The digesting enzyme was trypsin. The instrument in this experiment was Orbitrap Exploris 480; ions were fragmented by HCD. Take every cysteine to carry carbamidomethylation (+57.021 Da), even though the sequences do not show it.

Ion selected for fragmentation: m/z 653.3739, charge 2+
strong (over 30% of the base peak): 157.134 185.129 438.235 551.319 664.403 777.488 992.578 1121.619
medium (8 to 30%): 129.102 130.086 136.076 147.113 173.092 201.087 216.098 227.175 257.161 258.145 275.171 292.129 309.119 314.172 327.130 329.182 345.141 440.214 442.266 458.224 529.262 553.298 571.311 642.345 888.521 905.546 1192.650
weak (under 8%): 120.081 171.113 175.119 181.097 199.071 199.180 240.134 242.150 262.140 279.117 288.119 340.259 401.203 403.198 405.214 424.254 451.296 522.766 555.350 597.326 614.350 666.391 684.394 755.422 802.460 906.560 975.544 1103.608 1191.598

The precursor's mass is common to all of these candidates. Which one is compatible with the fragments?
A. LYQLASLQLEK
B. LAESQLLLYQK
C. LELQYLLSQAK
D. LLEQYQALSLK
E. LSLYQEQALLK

B

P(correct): 0.99
Ion assignments:
  129.102 y1-H2O
  130.086 y1-NH3
  136.076 imm. Y
  147.113 y1
  157.134 a2
  173.092 int(AE-CO)
  185.129 b2
  199.180 int(LL-CO)
  201.087 int(AE)
  216.098 int(SQ)
  227.175 int(LL)
  242.150 int(QL)
  257.161 y2-H2O
  258.145 y2-NH3
  275.171 y2
  288.119 int(AES)
  292.129 int(YQ)
  314.172 b3
  327.130 int(ESQ-H2O)
  329.182 int(SQL)
  340.259 int(LLL)
  345.141 int(ESQ)
  401.203 b4
  405.214 int(LYQ)
  438.235 y3
  442.266 int(SQLL)
  458.224 int(ESQL)
  529.262 b5
  551.319 y4
  614.350 a6
  642.345 b6
  664.403 y5
  777.488 y6
  888.521 y7-NH3
  905.546 y7
  975.544 y8-NH3
  992.578 y8
  1103.608 y9-H2O
  1121.619 y9
  1192.650 y10